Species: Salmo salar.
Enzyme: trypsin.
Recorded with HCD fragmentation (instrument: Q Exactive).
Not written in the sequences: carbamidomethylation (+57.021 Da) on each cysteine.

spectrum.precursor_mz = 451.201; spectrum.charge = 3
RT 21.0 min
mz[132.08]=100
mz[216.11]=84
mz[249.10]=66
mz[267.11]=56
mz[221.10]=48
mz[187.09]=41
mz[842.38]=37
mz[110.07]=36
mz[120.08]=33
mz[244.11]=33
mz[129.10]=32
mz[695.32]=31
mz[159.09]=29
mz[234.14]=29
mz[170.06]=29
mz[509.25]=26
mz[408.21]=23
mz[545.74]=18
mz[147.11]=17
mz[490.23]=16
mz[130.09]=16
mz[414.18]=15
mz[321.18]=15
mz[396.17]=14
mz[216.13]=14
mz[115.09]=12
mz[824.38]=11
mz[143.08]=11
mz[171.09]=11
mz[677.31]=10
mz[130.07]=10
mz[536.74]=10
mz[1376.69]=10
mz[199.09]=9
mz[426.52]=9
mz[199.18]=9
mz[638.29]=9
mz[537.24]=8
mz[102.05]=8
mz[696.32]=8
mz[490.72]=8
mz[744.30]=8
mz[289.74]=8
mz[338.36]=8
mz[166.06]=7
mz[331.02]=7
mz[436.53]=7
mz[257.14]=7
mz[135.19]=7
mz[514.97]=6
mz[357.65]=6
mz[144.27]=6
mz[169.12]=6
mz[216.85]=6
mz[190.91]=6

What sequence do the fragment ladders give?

Converting the precursor at m/z 451.201 (3+) to neutral mass gives 1350.581 Da.

y series, C-terminal end first, starting from the mass of water plus a proton (19.018):
y1 147.11: +128.09 = K
y2 234.14: +87.03 = S
y3 321.18: +87.04 = S
y4 408.21: +87.03 = S
y5 509.25: +101.04 = T
y6 638.29: +129.04 = E
y7 695.32: +57.03 = G
y8 842.38: +147.06 = F
The last y ion falls 509.21 short of MH+, which corresponds to a gap, not read here

Putting the steps together: <509.21>FGETSSSK. This is not a full sequence.

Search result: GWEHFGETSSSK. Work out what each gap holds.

The gap of 509.21 is GWEH, calculated 509.202.
Calculated mass 1350.584 Da; observed 1350.581 Da.

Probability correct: 0.99
Peak annotations: {"147.11": "y1+", "234.14": "y2+", "321.18": "y3+", "408.21": "y4+", "509.25": "y5+", "638.29": "y6+", "695.32": "y7+", "842.38": "y8+", "490.23": "y9++", "244.11": "b2+", "357.65": "b6++", "129.10": "y1-H2O+", "130.09": "y1-NH3+", "216.13": "y2-H2O+", "677.31": "y7-H2O+", "824.38": "y8-H2O+", "545.74": "y10-H2O++", "216.11": "a2+", "249.10": "int EH-H2O", "267.11": "int EH", "396.17": "int EHF-H2O", "414.18": "int EHF", "102.05": "immonium E", "110.07": "immonium H", "120.08": "immonium F", "159.09": "immonium W"}